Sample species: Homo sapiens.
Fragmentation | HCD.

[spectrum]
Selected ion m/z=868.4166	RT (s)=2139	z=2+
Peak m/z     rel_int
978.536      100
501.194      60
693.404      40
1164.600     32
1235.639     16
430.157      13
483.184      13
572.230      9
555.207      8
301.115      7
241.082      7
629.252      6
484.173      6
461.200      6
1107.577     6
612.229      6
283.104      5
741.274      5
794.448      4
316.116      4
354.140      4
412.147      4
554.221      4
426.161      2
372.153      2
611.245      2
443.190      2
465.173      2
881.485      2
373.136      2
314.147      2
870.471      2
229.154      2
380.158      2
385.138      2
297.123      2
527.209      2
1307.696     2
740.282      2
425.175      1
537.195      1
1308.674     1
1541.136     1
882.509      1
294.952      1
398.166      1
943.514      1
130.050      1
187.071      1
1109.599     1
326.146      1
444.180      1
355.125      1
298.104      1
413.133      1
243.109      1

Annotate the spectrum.
mz,ion
229.15,y2 +PL
693.40,y7
794.45,y8 +T
881.49,y9 +S
978.54,y10 +P
1107.58,y11 +E
1164.60,y12 +G
1235.64,y13 +A
130.05,b1 +[Acetyl]-S
316.12,b3 +EG
430.16,b4 +N
501.19,b5 +A
572.23,b6 +A
629.25,b7 +G
241.08,b2-18
298.10,b3-18
412.15,b4-18
413.13,b4-17
483.18,b5-18
554.22,b6-18
555.21,b6-17
611.25,b7-18
612.23,b7-17
740.28,b8-18
741.27,b8-17
187.07,int(EG)
243.11,int(GNA)
283.10,int(EGN-18)
301.12,int(EGN)
314.15,int(GNAA)
372.15,int(EGNA)

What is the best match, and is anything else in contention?
[Acetyl]-SEGNAAGEPSTPGGPRPL
Probability correct: 0.99

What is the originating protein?
DNA-directed RNA polymerase III subunit RPC4 (POLR3D, P05423), residues 2 to 19.

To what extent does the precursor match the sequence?
The expected m/z is 868.4159, making the error +0.8 ppm.

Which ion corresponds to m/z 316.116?
m/z 316.116, ion b3, the first 3 residues (SEG), charge 1+.

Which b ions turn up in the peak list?
b1, b3, b4, b5, b6 and b7.